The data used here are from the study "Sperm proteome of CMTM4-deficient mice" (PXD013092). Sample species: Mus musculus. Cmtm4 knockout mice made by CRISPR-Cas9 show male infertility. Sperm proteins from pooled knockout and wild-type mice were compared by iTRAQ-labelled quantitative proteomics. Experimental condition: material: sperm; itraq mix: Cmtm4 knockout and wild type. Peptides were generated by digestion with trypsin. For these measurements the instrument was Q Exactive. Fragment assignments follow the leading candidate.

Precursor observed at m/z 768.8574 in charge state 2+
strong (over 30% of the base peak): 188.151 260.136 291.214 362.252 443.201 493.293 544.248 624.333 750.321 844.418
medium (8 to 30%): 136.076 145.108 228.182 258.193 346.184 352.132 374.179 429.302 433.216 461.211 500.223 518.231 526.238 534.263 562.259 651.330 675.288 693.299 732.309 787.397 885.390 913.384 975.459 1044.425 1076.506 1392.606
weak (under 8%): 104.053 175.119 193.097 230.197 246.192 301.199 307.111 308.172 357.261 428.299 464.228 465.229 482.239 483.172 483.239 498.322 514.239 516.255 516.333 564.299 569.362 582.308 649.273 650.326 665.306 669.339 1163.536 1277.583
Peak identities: y1 = 291.21, y2 = 362.25, y3 = 493.29, y4 = 624.33, y5 = 787.40, y6 = 844.42, y7 = 975.46, y8 = 1076.51, y9 = 1163.54, y10 = 1277.58, b1 = 260.14, b2 = 374.18, b3 = 461.21, b4 = 562.26, b5 = 693.30, b6 = 750.32, b7 = 913.38, b8 = 1044.43, b3-H2O = 443.20, b4-H2O = 544.25, b5-H2O = 675.29, b6-H2O = 732.31, a2 = 346.18, a3 = 433.22, a4 = 534.26, a5 = 665.31, a7 = 885.39, internal MGY = 352.13, internal MGYM = 483.17, imm(M) = 104.05, imm(Y) = 136.08, tag ion = 145.11
Likeliest peptide: [iTRAQ4plex]-DNSTMGYMMAK[iTRAQ4plex] (very high)
Monoisotopic mass: 1535.7026 Da | Error: -1.5 ppm | Explained intensity: 77% | Organism: Mus musculus | Measured neutral mass: 1535.700 Da | Residues the ladder does not order: none